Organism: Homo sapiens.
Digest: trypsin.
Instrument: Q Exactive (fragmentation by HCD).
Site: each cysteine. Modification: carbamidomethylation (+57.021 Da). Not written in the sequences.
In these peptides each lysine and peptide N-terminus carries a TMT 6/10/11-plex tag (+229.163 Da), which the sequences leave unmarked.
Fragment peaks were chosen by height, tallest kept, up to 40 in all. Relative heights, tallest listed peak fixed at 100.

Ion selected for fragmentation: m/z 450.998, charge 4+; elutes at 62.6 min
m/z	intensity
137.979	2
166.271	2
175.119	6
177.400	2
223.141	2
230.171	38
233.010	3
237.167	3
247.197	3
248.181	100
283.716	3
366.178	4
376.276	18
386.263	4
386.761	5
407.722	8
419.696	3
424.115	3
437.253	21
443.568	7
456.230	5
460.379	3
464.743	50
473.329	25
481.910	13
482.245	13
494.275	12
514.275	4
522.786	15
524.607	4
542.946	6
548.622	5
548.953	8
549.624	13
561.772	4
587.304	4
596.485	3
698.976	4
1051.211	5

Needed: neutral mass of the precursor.
Computed: 1799.963 Da. Method: (m/z − 1.00728) × 4.

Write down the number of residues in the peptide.
11 residues long.

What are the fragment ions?
ion	m/z
intact tag	230.171
y1	376.276
b5++	407.722
y5++	437.253
b6-NH3++	456.230
b6++	464.743
y6++	494.275
y7-NH3++	514.275
y7++	522.786
y8++	587.304

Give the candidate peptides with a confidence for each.
RQNEGNPERDK 98%

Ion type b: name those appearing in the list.
b5 and b6.

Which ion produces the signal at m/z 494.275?
The peak at m/z 494.275 is y6++: the last 6 residues (NPERDK), charge 2+.